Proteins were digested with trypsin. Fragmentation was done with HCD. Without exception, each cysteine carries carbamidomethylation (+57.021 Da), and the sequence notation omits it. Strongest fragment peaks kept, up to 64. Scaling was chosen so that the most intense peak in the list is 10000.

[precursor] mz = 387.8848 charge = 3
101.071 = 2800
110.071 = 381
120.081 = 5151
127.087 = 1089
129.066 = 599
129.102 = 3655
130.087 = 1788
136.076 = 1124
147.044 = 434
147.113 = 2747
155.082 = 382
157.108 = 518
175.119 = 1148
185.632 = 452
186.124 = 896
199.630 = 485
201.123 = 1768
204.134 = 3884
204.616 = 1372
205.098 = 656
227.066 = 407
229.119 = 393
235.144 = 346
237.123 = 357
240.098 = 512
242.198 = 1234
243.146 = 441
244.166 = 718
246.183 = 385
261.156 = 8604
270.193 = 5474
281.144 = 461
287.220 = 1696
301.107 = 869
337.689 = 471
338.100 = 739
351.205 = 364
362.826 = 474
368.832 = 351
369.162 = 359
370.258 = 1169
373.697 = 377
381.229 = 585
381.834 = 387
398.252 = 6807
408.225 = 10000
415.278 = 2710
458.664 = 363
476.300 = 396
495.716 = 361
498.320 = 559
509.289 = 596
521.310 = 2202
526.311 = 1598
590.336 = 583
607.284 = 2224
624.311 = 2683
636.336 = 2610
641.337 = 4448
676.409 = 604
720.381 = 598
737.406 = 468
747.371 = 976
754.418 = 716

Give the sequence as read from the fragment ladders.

A neutral mass of 1160.633 Da follows from the precursor at m/z 387.8848 with charge 3+.

y ions, from the C-terminus, starting at water plus a proton (19.018):
y1 147.113: +128.095 = K
y2 204.134: +57.021 = G
y3 261.156: +57.022 = G
y4 408.225: +147.069 = F
y5 521.310: +113.085 = L/I
y6 636.336: +115.026 = perhaps D
From the final y ion to the whole peptide (MH+): 525.30 = a gap of unknown composition

b series, read from the N-terminus, beginning at a proton (1.007):
b2 270.193: +269.186 = a mass that would fit L/I + R
b3 398.252: +128.059 = Q
b4 526.311: +128.059 = Q
b5 641.337: +115.026 = perhaps D
b6 754.418: +113.081 = L/I

Together the steps give {269.186}QQ{115.026}LFGGK, with each open stretch written as its mass. I and L are not distinguished.

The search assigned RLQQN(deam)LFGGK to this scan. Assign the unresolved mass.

The gap of 269.186 is RL, calculated 269.185.
The gap of 115.026 is N(deam), calculated 115.027.
Its calculated mass is 1160.630 Da, and the precursor gives 1160.633.

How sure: very strong, 99%
Marked peaks: 408.225 -> y4 | 261.156 -> y3 | 398.252 -> b3 | 270.193 -> b2 | 120.081 -> imm(F) | 641.337 -> b5 | 204.134 -> y2 | 129.102 -> y1-H2O | 101.071 -> imm(Q) | 147.113 -> y1 | 624.311 -> b5-NH3 | 636.336 -> y6 | 521.310 -> y5 | 130.087 -> y1-NH3 | 201.123 -> internal N(deam)L-CO | 526.311 -> b4 | 204.616 -> y4²⁺ | 242.198 -> a2 | 370.258 -> a3 | 127.087 -> b2-NH3²⁺ | 747.371 -> y7-NH3 | 186.124 -> y2-H2O | 754.418 -> b6 | 205.098 -> internal FG | 509.289 -> b4-NH3 | 381.229 -> b3-NH3 | 199.630 -> b3²⁺ | 243.146 -> y3-H2O | 229.119 -> internal N(deam)L